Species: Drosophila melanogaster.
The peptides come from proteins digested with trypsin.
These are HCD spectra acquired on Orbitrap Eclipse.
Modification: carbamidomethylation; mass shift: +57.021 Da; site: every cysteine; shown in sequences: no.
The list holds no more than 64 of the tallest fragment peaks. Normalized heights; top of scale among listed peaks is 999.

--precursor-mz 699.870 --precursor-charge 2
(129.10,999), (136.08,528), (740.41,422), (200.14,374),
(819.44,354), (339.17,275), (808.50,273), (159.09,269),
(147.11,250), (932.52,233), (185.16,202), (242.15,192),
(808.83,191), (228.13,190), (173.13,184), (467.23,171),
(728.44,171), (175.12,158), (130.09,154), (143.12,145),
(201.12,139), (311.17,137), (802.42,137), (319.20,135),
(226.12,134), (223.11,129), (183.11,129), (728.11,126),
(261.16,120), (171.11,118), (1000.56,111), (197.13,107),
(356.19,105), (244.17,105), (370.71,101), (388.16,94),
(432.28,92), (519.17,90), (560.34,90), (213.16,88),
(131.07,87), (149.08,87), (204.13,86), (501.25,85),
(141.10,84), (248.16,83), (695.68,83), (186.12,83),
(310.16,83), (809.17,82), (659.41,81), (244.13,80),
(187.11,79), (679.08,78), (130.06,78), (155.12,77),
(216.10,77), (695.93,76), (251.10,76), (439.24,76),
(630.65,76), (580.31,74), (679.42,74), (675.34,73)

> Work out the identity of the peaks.
y1 +K 147.11
y2 +T 248.16
y3 +A 319.20
y4 +I 432.28
y5 +Q 560.34
y6 +V 659.41
y7 +C 819.44
y8 +I 932.52
b3 +(pyro)-QNL 339.17
b4 +Q 467.23
b5 +I 580.31
y1-H2O 129.10
y1-NH3 130.09
a3 311.17
internal NLQ 356.19
internal CVQ 388.16
internal QICV 501.25

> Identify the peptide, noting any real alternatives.
(pyro)-QNLQICVQIATK [high, 90%]

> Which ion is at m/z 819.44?
It is y7 at m/z 819.44: the last 7 residues (CVQIATK), charge 1+.